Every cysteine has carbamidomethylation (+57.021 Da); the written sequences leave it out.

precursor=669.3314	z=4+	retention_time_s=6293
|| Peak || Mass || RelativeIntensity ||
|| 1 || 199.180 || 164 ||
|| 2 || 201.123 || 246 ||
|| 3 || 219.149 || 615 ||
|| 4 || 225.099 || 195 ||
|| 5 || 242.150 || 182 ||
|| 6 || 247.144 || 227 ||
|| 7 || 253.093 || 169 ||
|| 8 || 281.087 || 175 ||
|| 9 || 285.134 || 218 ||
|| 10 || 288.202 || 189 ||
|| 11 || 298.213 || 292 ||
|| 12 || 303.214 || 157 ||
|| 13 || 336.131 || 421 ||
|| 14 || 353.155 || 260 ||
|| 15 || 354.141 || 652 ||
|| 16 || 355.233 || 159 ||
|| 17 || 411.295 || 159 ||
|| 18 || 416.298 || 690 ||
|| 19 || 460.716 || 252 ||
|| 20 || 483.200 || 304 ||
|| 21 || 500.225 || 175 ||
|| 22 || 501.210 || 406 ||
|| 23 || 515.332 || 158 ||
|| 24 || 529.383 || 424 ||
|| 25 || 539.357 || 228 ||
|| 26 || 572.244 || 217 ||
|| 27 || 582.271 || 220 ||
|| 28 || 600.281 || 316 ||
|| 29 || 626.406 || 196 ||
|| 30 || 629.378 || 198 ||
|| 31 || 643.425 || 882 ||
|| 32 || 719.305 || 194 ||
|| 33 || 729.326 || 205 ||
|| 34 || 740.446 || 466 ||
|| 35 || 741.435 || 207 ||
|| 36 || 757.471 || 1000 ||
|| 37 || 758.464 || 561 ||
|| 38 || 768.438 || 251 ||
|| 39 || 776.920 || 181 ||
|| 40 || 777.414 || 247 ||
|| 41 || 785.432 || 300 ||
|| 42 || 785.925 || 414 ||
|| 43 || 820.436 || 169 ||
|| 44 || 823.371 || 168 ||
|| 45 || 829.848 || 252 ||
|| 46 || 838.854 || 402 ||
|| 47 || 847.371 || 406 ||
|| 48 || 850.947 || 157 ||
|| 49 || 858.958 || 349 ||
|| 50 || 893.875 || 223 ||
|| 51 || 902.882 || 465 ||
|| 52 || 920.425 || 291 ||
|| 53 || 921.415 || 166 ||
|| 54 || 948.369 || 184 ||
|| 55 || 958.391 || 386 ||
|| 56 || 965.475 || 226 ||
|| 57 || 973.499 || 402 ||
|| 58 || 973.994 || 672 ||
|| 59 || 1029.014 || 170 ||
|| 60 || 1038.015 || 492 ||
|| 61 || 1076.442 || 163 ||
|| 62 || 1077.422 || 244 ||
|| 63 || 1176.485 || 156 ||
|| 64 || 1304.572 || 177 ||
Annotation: 219.149: int(FV-CO), 225.099: int(N(deam)H-CO), 242.150: int(QI), 247.144: int(FV), 253.093: int(N(deam)H), 285.134: int(HF), 303.214: y2, 336.131: b3-H2O, 354.141: b3, 416.298: y3, 483.200: b4-H2O, 501.210: b4, 529.383: y4, 582.271: b5-H2O, 600.281: b5, 626.406: y5-NH3, 643.425: y5, 729.326: b6, 740.446: y6-NH3, 757.471: y6, 776.920: y13-NH3++, 785.432: y13++, 829.848: b15-H2O++, 838.854: b15++, 858.958: y14++, 893.875: b16-H2O++, 902.882: b16++, 958.391: b9, 973.499: y17++, 973.994: y17++ M+1, 1029.014: y18-H2O++, 1038.015: y18++
Rank 1: TN(deam)HFVEGGDFGNREDQINNLLRK, 95%
Modified residues: deamidation on N2; Calculated mass: 2673.2895 Da; Intensity explained: 63%; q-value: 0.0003; Taxon: Caenorhabditis elegans; Precursor neutral mass: 2673.296 Da; Order not fixed by the main ion series: T1-H3, G7-D9, G11-D15, R22-K23

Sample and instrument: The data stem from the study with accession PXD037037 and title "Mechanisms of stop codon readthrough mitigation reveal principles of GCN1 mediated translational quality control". The study's record names Caenorhabditis elegans and Homo sapiens. Digestion: trypsin. Recorded with HCD fragmentation (instrument: Q Exactive HF).